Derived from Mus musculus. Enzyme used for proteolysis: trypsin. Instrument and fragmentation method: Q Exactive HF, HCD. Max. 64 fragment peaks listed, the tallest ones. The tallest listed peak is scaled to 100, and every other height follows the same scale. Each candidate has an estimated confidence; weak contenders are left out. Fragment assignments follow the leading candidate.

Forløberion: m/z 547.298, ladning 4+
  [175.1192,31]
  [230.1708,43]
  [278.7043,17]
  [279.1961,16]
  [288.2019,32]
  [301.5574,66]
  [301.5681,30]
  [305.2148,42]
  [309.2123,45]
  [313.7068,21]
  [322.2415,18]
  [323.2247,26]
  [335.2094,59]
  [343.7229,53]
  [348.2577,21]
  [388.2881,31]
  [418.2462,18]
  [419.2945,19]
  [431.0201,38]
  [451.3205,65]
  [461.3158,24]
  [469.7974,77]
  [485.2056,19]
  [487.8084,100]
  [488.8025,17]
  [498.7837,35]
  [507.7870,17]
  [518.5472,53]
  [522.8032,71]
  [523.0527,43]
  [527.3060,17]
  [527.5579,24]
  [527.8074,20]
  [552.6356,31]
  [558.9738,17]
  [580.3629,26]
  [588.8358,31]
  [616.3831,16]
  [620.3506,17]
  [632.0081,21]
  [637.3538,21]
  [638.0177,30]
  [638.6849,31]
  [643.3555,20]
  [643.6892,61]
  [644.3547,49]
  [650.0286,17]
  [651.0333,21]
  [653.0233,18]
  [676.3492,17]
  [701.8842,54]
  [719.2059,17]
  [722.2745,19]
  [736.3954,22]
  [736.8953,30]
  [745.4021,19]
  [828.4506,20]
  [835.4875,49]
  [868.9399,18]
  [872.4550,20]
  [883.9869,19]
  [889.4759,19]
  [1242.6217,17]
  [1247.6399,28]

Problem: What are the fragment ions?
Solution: 305.2148 is whole tag; 309.2123 is b2^2; 343.7229 is b3-H3PO4^2; 418.2462 is y5^2; 451.3205 is y1; 461.3158 is b1; 522.8032 is precursor-H3PO4^4; 523.0527 is precursor-H3PO4^4 iso1; 580.3629 is y2; 588.8358 is y8^2; 644.3547 is y9-H2O^2; 676.3492 is b8^2; 701.8842 is y10^2; 736.3954 is y11-H3PO4^2; 736.8953 is y11-H3PO4^2 iso1; 835.4875 is y5

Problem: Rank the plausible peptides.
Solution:
* (+304.21)-RRS(+79.97)PEQGRPSAEK(+304.21): very high

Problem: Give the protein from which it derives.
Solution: Protein FAM117B (Fam117b, Q3U3E2), residues 174 to 186.